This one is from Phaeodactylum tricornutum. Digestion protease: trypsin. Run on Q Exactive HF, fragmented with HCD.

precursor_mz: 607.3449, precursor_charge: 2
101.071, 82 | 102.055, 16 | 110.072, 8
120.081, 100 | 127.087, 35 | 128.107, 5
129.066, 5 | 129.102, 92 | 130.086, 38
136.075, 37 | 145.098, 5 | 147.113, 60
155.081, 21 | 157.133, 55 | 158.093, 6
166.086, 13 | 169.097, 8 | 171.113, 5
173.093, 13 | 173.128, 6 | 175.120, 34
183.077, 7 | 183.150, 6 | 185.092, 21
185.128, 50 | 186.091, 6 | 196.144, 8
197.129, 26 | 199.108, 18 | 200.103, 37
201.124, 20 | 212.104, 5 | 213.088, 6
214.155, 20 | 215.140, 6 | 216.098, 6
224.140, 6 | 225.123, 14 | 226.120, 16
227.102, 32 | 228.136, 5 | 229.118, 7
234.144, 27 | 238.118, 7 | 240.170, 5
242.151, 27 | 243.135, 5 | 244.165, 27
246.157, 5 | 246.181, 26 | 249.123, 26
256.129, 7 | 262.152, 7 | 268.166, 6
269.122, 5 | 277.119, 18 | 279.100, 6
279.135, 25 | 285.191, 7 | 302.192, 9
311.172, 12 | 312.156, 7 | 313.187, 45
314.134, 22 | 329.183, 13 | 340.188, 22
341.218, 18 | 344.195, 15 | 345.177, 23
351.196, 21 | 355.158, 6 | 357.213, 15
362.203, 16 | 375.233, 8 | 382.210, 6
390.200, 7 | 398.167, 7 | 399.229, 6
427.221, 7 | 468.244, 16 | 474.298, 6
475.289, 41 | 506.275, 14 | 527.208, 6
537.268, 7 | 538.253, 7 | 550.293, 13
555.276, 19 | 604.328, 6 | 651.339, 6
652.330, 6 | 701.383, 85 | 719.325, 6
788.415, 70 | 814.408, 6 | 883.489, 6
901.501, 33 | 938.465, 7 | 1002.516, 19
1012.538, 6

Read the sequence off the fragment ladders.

The precursor ion at m/z 607.3449 carries charge 2+, so its neutral mass is 1212.675 Da.

For the y series, read from the C-terminus and start from water plus a proton (19.018):
y1 147.113: +128.095 = K
y2 234.144: +87.031 = S
y3 362.203: +128.059 = Q
y4 475.289: +113.086 = L/I
y5 604.328: +129.039 = E
y6 701.383: +97.055 = P
y7 788.415: +87.032 = S
y8 901.501: +113.086 = L/I
From: last y ion; to: whole peptide (MH+); difference: 312.18 = a gap of unknown composition

b series, N-terminal residue first, counted from a proton (1.007):
b2 185.128: +184.121 = a gap that may be A + L/I (this step gives no order)
b3 313.187: +128.059 = Q

So far the sequence reads {184.121}QLSPELQSK, with masses in place of the unread parts. Each L may be isoleucine.

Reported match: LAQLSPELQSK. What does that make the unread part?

The gap of 184.121 is LA, calculated 184.121.
Peptide mass: 1212.671 Da (calculated).

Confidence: 99%
Labelled peaks:
101.071,imm. Q
102.055,imm. E
129.102,y1-18
130.086,y1-17
147.113,y1
157.133,a2
185.128,b2
234.144,y2
285.191,a3
311.172,internal QLS-18
313.187,b3
314.134,internal SPE
329.183,internal QLS
340.188,internal PEL
344.195,y3-18
345.177,y3-17
351.196,y6(2+)
362.203,y3
427.221,internal LSPE
468.244,internal PELQ
475.289,y4
506.275,y9-18(2+)
555.276,internal PELQS
604.328,y5
701.383,y6
788.415,y7
883.489,y8-18
901.501,y8
1012.538,y9-17